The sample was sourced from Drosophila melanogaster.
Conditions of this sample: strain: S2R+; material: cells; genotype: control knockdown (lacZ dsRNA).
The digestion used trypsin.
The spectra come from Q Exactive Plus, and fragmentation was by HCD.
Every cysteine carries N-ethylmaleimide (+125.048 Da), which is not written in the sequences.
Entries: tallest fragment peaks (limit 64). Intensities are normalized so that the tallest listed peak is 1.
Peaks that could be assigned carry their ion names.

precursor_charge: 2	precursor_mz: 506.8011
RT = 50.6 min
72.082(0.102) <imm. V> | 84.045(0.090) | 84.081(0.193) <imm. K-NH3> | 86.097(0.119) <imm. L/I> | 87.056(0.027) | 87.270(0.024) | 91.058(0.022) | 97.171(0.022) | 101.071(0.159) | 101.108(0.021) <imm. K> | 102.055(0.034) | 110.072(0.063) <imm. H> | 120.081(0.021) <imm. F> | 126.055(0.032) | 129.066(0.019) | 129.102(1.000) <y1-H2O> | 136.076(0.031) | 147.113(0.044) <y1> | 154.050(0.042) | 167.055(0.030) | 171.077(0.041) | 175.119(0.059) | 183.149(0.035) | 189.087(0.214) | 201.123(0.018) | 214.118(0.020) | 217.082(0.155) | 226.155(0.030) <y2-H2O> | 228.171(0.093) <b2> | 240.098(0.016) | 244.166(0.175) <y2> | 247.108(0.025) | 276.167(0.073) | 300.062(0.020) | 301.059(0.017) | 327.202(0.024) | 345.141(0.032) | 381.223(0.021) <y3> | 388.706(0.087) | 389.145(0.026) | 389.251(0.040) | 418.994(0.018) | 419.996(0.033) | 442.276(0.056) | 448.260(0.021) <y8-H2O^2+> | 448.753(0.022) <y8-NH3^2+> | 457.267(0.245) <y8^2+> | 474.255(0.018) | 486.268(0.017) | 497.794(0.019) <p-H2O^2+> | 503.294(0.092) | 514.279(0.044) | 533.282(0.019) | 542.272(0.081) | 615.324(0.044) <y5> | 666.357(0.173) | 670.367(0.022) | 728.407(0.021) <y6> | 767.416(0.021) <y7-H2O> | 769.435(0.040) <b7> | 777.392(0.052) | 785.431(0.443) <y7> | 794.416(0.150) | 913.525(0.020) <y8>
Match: VKGLSFHPK - secure
Theoretical neutral mass: 1011.5866 Da
Explained intensity: 56%
Bonds covered: 7 of 8
Source protein: Coatomer subunit alpha (alphaCOP, O77285)
Residues: 12-20
Precursor neutral mass: 1011.588 Da
Order taken from the database: S5-F6